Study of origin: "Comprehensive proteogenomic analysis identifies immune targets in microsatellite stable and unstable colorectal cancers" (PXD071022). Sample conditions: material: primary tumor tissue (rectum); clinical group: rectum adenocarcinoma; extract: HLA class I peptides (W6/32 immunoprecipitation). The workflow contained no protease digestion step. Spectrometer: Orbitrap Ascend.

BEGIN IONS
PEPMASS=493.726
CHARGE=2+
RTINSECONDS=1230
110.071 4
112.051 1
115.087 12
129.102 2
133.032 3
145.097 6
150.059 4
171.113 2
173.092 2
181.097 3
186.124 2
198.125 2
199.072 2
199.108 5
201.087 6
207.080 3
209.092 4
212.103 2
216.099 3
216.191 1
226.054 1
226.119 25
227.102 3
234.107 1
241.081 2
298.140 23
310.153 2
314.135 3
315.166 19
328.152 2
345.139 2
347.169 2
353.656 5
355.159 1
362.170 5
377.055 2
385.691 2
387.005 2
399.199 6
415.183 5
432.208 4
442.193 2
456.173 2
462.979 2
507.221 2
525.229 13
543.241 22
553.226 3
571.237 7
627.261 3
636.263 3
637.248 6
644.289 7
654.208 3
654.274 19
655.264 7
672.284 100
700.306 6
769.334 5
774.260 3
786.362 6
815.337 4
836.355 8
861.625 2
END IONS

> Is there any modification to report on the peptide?
None to report.

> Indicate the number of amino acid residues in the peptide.
9 residues.

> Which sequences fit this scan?
TPESQEPQA (99%)

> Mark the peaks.
171.113: a2, 181.097: b2-18, 198.125: int. PQ-28, 199.108: b2, 201.087: y2-17, 209.092: int. PE-18, 216.099: int. SQ, 226.119: int. PQ, 227.102: int. PE, 298.140: y3-17, 314.135: int. PES, 315.166: y3, 328.152: b3, 345.139: int. ESQ, 355.159: int. QEP, 415.183: b4, 442.193: int. PESQ, 525.229: b5-18, 543.241: b5, 571.237: int. PESQE, 644.289: a6, 654.274: b6-18, 655.264: b6-17, 672.284: b6, 769.334: b7

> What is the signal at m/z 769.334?
m/z 769.334 is b7: the first 7 residues (TPESQEP), charge 1+.

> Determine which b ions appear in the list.
b2, b3, b4, b5, b6 and b7.

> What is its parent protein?
MARCKS-related protein (MARCKSL1, P49006), residues 148 to 156.

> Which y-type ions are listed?
y3.